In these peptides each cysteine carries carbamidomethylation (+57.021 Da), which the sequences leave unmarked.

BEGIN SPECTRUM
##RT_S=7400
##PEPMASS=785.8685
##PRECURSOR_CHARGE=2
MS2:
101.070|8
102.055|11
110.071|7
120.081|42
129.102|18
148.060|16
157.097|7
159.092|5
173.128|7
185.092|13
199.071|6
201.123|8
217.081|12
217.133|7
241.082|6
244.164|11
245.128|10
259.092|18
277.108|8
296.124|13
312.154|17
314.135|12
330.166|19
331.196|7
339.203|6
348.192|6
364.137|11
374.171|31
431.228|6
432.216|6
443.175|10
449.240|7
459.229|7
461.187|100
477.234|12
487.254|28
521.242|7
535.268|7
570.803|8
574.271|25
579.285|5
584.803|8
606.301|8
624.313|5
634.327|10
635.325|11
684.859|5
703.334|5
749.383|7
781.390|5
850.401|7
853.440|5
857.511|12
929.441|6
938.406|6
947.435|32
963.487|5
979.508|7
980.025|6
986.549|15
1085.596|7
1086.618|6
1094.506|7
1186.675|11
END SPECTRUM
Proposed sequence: ESLFFPFELPSEE
Chance of being right: 99%
Calculated mass: 1569.7239 Da | Cleavages seen: 8 of 12 | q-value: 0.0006 | Observed mass: 1569.722 Da | Peptide ends: one end was not made by the enzyme
Peak identities: {"a1": 102.055, "imm F": 120.081, "y1": 148.060, "int. PS-28": 157.097, "int. SL-28": 173.128, "int. PS": 185.092, "b2-18": 199.071, "int. SL": 201.123, "b2": 217.081, "int. FP-28": 217.133, "int. FP": 245.128, "y2-18": 259.092, "int. PSE-18": 296.124, "b3-18": 312.154, "int. PSE": 314.135, "b3": 330.166, "int. SLF": 348.192, "y3": 364.137, "int. PFE": 374.171, "y4-18": 443.175, "a4": 449.240, "b4-18": 459.229, "y4": 461.187, "b4": 477.234, "int. PFEL": 487.254, "int. FPFE": 521.242, "y5": 574.271, "b7-18": 850.401, "y8": 947.435, "y9": 1094.506}

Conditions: Recorded for this sample: material: tempeh; extract: SDS lysate, S-Trap tryptic peptides. Proteolytic enzyme: trypsin. Instrument = Orbitrap Exploris 480; fragmentation = HCD.